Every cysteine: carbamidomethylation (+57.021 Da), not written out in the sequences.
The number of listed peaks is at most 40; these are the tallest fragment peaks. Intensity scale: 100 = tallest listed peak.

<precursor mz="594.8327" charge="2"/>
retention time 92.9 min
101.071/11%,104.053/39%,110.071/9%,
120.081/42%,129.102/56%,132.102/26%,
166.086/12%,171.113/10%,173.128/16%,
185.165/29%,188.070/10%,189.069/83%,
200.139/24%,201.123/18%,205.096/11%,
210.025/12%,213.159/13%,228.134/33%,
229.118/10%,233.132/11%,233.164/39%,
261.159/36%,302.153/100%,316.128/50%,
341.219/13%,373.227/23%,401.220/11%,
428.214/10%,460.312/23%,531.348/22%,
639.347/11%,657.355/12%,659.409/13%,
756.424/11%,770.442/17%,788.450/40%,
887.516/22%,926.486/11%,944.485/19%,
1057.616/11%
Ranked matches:
* MGLVEQAKSLL [high]
Theoretical neutral mass: 1187.6584 Da
Mass error: -6.3 ppm
Share of listed intensity explained: 61%
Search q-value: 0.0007
Species: Homo sapiens
Cleavage: one end was not made by the enzyme
Order not fixed by the main ion series: K8-S9
Peak identities:
101.071/11% = imm(Q),104.053/39% = imm(M),110.071/9% = n/a,
120.081/42% = n/a,129.102/56% = n/a,132.102/26% = y1,
166.086/12% = n/a,171.113/10% = int GL,173.128/16% = int SL-CO,
185.165/29% = int LV-CO,188.070/10% = n/a,189.069/83% = b2,
200.139/24% = int AK,201.123/18% = int SL,205.096/11% = n/a,
210.025/12% = n/a,213.159/13% = int LV,228.134/33% = n/a,
229.118/10% = int VE,233.132/11% = n/a,233.164/39% = n/a,
261.159/36% = n/a,302.153/100% = b3,316.128/50% = n/a,
341.219/13% = n/a,373.227/23% = a4,401.220/11% = b4,
428.214/10% = int VEQA,460.312/23% = y4,531.348/22% = y5,
639.347/11% = n/a,657.355/12% = n/a,659.409/13% = y6,
756.424/11% = n/a,770.442/17% = y7-H2O,788.450/40% = y7,
887.516/22% = y8,926.486/11% = n/a,944.485/19% = b9,
1057.616/11% = y10

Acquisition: Sample source (organism): Homo sapiens. The sample: material: prefrontal cortex, sarkosyl-insoluble filament extract; clinical group: FTLD-TDP type C; extract: sarkosyl-insoluble, chymotrypsin digest; fraction: 1. enzyme=chymotrypsin. The instrument was Q Exactive Plus, and the fragmentation method was HCD.